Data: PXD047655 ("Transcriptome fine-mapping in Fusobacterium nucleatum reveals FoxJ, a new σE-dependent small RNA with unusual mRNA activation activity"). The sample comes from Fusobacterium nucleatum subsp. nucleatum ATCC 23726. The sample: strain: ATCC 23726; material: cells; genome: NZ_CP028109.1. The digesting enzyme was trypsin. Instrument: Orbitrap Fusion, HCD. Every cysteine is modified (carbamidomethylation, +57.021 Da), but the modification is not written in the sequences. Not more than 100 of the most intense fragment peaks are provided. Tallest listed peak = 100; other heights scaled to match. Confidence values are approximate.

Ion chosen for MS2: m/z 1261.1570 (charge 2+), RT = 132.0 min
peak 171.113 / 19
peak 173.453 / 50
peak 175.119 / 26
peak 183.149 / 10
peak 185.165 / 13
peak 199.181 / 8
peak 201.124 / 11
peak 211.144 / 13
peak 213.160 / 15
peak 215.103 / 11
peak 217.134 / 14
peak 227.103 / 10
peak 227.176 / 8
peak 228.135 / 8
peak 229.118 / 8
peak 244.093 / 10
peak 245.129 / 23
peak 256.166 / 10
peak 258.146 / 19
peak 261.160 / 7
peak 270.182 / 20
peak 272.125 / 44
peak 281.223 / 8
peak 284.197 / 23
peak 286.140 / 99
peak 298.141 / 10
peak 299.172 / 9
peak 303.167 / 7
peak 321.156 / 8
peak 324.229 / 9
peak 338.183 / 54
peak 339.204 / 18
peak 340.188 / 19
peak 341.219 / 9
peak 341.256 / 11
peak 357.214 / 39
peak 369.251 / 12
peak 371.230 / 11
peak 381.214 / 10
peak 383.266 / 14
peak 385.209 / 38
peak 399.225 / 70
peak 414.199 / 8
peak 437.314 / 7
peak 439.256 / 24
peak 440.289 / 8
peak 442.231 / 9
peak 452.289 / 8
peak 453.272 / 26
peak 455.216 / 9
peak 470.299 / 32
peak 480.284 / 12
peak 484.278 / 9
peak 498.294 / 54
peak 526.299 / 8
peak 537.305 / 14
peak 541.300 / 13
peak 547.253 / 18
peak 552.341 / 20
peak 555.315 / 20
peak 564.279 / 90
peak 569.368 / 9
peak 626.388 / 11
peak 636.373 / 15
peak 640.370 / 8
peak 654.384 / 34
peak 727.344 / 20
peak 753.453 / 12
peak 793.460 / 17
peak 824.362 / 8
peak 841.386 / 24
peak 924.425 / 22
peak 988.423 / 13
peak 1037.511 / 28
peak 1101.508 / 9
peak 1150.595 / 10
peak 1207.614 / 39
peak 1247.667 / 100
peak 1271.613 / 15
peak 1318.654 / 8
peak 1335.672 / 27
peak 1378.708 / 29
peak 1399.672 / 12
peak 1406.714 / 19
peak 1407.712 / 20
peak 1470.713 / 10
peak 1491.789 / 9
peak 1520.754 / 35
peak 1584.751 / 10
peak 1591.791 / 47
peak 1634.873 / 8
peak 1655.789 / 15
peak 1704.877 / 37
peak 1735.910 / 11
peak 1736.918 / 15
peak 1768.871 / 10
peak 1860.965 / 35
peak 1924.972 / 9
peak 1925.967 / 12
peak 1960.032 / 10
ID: VDGLLVGVIANAQGLLM(ox)NYPEYR
Confidence: 99%
Modifications: oxidation on M17; Formula: C113H181N29O34S; Explained intensity: 63%; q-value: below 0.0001; Protein match: Glutaconyl-CoA decarboxylase subunit alpha (gcdA, D5RC23); Precursor neutral mass: 2520.299 Da; Stretches of unproven order: V1-D2, G14-L15, P20-E21
Interpreted peaks: 175.119 is y1, 215.103 is b2, 256.166 is int VGV, 270.182 is int LVG, 272.125 is b3, 284.197 is int GLL, 286.140 is int DGL, 299.172 is int IAN, 321.156 is y2-NH3, 338.183 is y2, 341.219 is int GVIA, 357.214 is a4, 369.251 is int LVGV, 383.266 is int GLLV, 385.209 is b4, 399.225 is int DGLL, 470.299 is a5, 480.284 is b5-H2O, 498.294 is b5, 547.253 is y4-NH3, 564.279 is y4, 626.388 is a7, 636.373 is b7-H2O, 654.384 is b7, 727.344 is y5, 753.453 is b8, 824.362 is y6-NH3, 841.386 is y6, 924.425 is y7-CH4SO, 988.423 is y7, 1037.511 is y8-CH4SO, 1101.508 is y8, 1150.595 is y9-CH4SO, 1207.614 is y10-CH4SO, 1271.613 is y10, 1335.672 is y11-CH4SO, 1399.672 is y11, 1406.714 is y12-CH4SO, 1407.712 is y12-CH4SO M+1, 1470.713 is y12, 1520.754 is y13-CH4SO, 1584.751 is y13, 1591.791 is y14-CH4SO, 1655.789 is y14, 1704.877 is y15-CH4SO, 1768.871 is y15, 1860.965 is y17-CH4SO, 1924.972 is y17, 1925.967 is y17 M+1, 1960.032 is y18-CH4SO